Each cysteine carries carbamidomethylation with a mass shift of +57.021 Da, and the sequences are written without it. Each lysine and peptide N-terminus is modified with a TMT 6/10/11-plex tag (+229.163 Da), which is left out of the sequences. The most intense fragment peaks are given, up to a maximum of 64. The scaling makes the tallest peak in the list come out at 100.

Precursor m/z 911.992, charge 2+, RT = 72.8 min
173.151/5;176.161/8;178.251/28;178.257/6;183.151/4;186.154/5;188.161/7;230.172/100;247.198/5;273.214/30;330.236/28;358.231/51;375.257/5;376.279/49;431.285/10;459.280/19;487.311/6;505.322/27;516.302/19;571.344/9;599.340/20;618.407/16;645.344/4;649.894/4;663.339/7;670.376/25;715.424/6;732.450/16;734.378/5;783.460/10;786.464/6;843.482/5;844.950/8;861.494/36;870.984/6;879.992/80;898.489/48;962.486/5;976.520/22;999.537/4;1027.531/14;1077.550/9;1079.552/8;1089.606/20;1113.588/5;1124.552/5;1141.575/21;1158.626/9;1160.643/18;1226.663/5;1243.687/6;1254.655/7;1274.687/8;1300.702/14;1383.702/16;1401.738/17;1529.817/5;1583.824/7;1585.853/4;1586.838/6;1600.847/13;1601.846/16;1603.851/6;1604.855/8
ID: QTGM[Oxidation]ALDENLEK
Probability correct: 0.99
Molecular formula: C71[13C]8H133N17[15N]2O27S
Calculated mass: 1821.9548 Da
Share of listed intensity explained: 73%
Cleavages seen: 11 of 11
Protein match: Radical SAM domain protein (Dhaf_2925, B8FYM5)
Protein positions: 38-49
Protein's organism: Desulfitobacterium hafniense
Precursor neutral mass: 1821.969 Da
Assigned peaks: whole tag (230.172); a1 (330.236); b1 (358.231); y1 (376.279); a2 (431.285); b2 (459.280); y2-H2O (487.311); y2 (505.322); b3 (516.302); b4-CH4SO (599.340); y3 (618.407); y9-H2O²⁺ (645.344); b4 (663.339); b5-CH4SO (670.376); y4-NH3 (715.424); y4 (732.450); b5 (734.378); b6-CH4SO (783.460); y5-H2O (843.482); y5 (861.494); parent-CH4SO²⁺ (879.992); b7-CH4SO (898.489); b7 (962.486); y6 (976.520); b8-CH4SO (1027.531); y7 (1089.606); b9-CH4SO (1141.575); y8 (1160.643); y9-CH4SO (1243.687); b10-CH4SO (1254.655); y10-CH4SO (1300.702); b11-CH4SO (1383.702)

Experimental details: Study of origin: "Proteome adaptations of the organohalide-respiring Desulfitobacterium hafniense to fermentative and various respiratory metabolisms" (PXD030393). The sample comes from Desulfitobacterium hafniense DCB-2. The protease used was trypsin. Instrument = Orbitrap Fusion Lumos; fragmentation = HCD.